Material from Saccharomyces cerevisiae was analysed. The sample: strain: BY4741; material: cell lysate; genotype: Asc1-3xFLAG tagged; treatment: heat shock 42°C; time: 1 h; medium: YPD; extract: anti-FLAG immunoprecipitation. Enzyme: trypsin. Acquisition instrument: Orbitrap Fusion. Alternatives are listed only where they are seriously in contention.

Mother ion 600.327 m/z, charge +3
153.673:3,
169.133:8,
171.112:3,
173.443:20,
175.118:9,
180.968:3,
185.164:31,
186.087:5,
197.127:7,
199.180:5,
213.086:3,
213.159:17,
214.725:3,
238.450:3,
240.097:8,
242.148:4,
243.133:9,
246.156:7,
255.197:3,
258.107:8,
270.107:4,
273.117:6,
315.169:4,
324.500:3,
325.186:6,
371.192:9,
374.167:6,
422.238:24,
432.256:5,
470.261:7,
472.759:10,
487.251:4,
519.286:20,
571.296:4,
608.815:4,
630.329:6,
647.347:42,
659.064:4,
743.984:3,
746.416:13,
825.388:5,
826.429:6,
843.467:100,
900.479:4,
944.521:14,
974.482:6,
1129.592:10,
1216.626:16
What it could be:
1. VLEQLSGQTPVQSK(+58.01)AR [0.75]
2. other [0.25]
Measured neutral mass: 1797.959 Da
Peak annotations:
175.118 → y1
246.156 → y2
432.256 → y3
519.286 → y4
647.347 → y5
746.416 → y6
843.467 → y7
422.238 → y7²⁺
944.521 → y8
472.759 → y8²⁺
1129.592 → y10
1216.626 → y11
608.815 → y11²⁺
213.159 → b2
470.261 → b4
315.169 → y5-H2O²⁺
185.164 → a2
169.133 → internal PV-CO
186.087 → internal GQ
197.127 → internal PV
240.097 → internal EQ-H2O
242.148 → internal QL
243.133 → internal LE
258.107 → internal EQ
273.117 → internal SGQ
325.186 → internal PVQ
371.192 → internal LEQ
374.167 → internal SGQT